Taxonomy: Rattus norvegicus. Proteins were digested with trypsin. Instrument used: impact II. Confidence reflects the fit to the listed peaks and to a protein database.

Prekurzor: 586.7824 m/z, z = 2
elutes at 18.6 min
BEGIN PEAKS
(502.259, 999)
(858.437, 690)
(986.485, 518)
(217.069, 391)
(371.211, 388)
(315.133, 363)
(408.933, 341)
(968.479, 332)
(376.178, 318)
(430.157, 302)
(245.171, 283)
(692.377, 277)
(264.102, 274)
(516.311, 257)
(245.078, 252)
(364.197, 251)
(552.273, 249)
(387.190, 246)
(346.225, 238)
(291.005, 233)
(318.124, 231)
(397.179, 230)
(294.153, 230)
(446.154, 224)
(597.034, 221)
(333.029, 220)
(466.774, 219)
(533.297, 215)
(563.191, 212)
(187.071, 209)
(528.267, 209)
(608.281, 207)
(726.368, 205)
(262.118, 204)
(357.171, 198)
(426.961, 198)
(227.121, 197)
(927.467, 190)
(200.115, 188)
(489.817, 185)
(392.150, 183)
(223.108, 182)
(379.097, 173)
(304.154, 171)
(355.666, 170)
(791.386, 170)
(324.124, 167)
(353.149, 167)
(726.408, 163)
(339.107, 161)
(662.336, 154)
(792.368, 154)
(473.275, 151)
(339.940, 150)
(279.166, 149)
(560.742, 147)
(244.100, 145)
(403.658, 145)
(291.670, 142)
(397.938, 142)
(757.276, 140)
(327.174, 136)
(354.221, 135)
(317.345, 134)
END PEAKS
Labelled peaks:
- 502.26: y4
- 858.44: y7
- 986.49: y8
- 187.07: b2
- 315.13: b3
- 430.16: b4
- 726.37: y6-NH3
- 968.48: y8-H2O
Best hit: GEQDLQPETR (30%)